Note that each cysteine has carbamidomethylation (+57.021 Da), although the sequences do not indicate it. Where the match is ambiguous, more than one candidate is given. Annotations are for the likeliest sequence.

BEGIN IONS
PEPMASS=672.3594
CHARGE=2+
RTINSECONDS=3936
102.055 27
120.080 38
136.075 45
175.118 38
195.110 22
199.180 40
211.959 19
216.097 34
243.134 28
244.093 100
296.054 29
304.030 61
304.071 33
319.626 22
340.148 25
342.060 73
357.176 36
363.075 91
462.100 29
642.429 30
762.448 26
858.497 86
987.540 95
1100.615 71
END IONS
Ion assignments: b(2) at 244.093; y(8) at 987.540; y(7) at 858.497; y(9) at 1100.615; y(1) at 175.118; b(3) at 357.176; a(2) at 216.097; y(5) at 642.429; int. EL at 243.134; E immonium at 102.055; b(3)-17 at 340.148
Suggested sequence: NELETDIIQLR (high)
Formula: C57H98N16O21
Precursor error: -3.7 ppm
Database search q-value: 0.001
Protein: Uncharacterized protein (TGME49_243200, A0A125YT41)
Position in protein: 456-466
Protein's organism: Toxoplasma gondii
Residues the ladder does not order: N1-E2, T5-D6, I7-L10

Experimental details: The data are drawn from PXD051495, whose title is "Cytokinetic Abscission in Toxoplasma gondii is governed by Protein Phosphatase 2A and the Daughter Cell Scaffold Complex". The biological material was derived from Toxoplasma gondii. Proteolysis: trypsin. Instrument used: Q Exactive HF.